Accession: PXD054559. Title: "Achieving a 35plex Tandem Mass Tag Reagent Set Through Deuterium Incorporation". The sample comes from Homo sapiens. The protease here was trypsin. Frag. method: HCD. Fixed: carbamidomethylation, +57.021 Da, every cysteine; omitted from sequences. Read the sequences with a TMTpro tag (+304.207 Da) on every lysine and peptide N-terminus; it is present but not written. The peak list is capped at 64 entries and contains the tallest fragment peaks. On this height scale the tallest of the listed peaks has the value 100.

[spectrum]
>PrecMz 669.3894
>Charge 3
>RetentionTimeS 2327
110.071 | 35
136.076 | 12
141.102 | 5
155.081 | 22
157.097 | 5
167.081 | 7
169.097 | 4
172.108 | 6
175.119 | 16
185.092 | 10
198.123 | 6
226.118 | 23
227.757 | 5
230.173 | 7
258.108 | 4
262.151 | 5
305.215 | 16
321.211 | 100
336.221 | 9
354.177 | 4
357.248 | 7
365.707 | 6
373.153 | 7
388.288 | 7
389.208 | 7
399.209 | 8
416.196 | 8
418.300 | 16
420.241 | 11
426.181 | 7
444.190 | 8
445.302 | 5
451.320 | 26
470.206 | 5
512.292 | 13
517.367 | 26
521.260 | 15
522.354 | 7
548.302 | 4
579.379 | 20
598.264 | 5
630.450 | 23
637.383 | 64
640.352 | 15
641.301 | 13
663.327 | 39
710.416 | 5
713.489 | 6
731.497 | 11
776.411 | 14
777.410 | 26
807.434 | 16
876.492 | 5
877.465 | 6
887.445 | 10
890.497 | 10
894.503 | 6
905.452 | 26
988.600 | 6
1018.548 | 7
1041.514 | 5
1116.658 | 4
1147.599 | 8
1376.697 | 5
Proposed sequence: LVLTQEQLHQLHSR
Certainty: 99%
Elemental formula: C82[13C]7H149N25[15N]2O25
Mass error: +3.5 ppm
Intensity explained: 31%
Bond coverage: 13 of 13
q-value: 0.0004
Observed mass: 2005.146 Da
Order not fixed by the main ion series: none
Fragment assignments:
- y1, 175.119
- y2, 262.151
- y3, 399.209
- y4, 512.292
- y5, 640.352
- y6, 777.410
- y6^2, 389.208
- y7, 890.497
- y8, 1018.548
- y9, 1147.599
- y11, 1376.697
- b1, 418.300
- b2, 517.367
- b3, 630.450
- b4, 731.497
- b6, 988.600
- b7, 1116.658
- b4-18, 713.489
- imm. H, 110.071
- cleaved tag, 305.215